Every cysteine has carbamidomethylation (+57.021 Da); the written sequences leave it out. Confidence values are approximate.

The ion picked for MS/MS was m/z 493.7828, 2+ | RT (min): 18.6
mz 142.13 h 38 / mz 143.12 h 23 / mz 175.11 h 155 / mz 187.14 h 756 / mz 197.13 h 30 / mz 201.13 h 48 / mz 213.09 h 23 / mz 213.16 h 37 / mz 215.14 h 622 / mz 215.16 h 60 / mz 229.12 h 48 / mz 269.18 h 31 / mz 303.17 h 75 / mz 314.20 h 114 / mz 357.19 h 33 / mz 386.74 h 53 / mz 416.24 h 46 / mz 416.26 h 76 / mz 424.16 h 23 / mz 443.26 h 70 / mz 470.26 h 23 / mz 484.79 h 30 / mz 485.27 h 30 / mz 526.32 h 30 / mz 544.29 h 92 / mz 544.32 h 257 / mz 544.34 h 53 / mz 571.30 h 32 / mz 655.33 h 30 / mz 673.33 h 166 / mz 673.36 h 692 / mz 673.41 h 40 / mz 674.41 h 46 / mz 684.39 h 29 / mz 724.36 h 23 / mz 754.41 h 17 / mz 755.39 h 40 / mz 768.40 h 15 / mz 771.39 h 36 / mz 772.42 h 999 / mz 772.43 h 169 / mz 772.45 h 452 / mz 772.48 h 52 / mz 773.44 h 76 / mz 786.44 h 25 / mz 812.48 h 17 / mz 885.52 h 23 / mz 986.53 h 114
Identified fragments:
- 175.11: y1 +R
- 303.17: y2 +Q
- 416.26: y3 +I
- 544.32: y4 +Q
- 673.36: y5 +E
- 772.43: y6 +V
- 885.52: y7 +L
- 215.14: b2 +TL
- 314.20: b3 +V
- 443.26: b4 +E
- 571.30: b5 +Q
- 684.39: b6 +I
- 812.48: b7 +Q
- 526.32: y4-18
- 655.33: y5-18
- 754.41: y6-18
- 755.39: y6-17
- 197.13: b2-18
- 187.14: a2
- 484.79: precursor-18^2
- 485.27: precursor-17^2
- 201.13: internal VE-28
- 213.16: internal LV
- 229.12: internal VE
- 470.26: internal LVEQ
- 773.44: y6+i
Putative peptide: TLVEQIQR
P(correct): 99%
Mods: none; Theoretical neutral mass: 985.5556 Da; Explained intensity: 59%; Backbone bonds with an ion: 7 of 7; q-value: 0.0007; Order not shown by the fragments: none

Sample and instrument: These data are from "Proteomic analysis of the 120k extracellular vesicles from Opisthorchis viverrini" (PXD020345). Material from Opisthorchis viverrini was analysed. The sample: material: 120k extracellular vesicles from adult worm excretory/secretory products; medium: RPMI 1640 with 1% glucose; extract: intravesicular cargo proteins (sonication release); fraction: gel slice 2. Protease for the digest: trypsin. Acquisition was done on TripleTOF 6600.